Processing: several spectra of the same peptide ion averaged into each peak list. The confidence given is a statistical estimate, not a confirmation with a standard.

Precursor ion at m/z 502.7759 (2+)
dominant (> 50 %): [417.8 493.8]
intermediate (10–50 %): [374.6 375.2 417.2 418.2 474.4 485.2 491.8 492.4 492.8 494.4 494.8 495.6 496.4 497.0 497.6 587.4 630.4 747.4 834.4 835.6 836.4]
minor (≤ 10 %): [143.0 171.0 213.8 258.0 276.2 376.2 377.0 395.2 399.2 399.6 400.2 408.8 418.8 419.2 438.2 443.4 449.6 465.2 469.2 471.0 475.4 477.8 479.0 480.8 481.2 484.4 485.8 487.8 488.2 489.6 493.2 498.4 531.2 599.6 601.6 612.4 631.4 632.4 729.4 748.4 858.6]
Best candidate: GISC(+57.02)LVVEK
Estimated confidence: near certain, 99%
Runners-up: -
Modified residues: carbamidomethylation on C4
Chemical formula: C43H77N11O14S
Calculated monoisotopic mass: 1003.5372 Da
Backbone bonds with an ion: 6 of 8
Order taken from the database: G1-I2, E8-K9
Peak labels: 171.0 [b(2)]; 276.2 [y(2)]; 375.2 [y(3)]; 376.2 [y(3) M+1]; 400.2 [b(4)-H2O]; 417.8 [y(7)²⁺]; 418.2 [b(4)]; 474.4 [y(4) or y(8)²⁺]; 493.8 [parent-H2O²⁺]; 531.2 [b(5)]; 587.4 [y(5)]; 612.4 [b(6)-H2O]; 630.4 [b(6)]; 631.4 [b(6) M+1]; 729.4 [b(7)]; 747.4 [y(6)]; 748.4 [y(6) M+1]; 834.4 [y(7)]; 835.6 [y(7) M+1]

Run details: The analysed material came from Danio rerio. The fragments were produced by CID. MS2 resolution: low (0.5 m/z tolerance).